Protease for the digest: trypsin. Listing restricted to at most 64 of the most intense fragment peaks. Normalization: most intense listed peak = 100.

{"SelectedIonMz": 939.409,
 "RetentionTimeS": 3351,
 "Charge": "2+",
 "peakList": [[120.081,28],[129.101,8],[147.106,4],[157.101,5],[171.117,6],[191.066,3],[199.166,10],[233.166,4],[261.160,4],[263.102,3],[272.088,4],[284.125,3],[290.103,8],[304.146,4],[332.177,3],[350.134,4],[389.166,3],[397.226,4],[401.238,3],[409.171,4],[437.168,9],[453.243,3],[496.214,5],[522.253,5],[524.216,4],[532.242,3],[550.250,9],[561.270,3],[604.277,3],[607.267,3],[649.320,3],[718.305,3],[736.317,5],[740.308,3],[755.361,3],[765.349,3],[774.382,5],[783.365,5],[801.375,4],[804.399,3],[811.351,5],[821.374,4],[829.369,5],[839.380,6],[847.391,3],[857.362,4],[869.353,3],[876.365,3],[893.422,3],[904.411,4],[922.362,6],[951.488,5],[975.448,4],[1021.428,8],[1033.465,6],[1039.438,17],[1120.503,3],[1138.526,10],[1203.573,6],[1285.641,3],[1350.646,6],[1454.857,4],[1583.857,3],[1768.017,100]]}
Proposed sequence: GVM[Oxidation]GYTEDAVVSSDFLGD [fairly confident]
Mods: oxidation on M3
Formula: C80H120N18O32S
Theoretical neutral mass: 1876.8037 Da
Intensity explained: 27%
Bonds covered: 5 of 17
Measured neutral mass: 1876.803 Da
Order taken from the database: G1-Y5, T6-V10, S12-F15, G17-D18
Marked peaks: 120.081 imm. F, 129.101 a_2, 191.066 y_2, 304.146 y_3, 350.134 internal SDF, 389.166 internal VSSD, 437.168 internal SSDF, 524.216 b_5, 561.270 b_6-CH4SO, 740.308 y_7, 821.374 y_8-H2O, 839.380 y_8, 922.362 b_9-H2O, 1021.428 b_10-H2O, 1039.438 b_10, 1120.503 b_11-H2O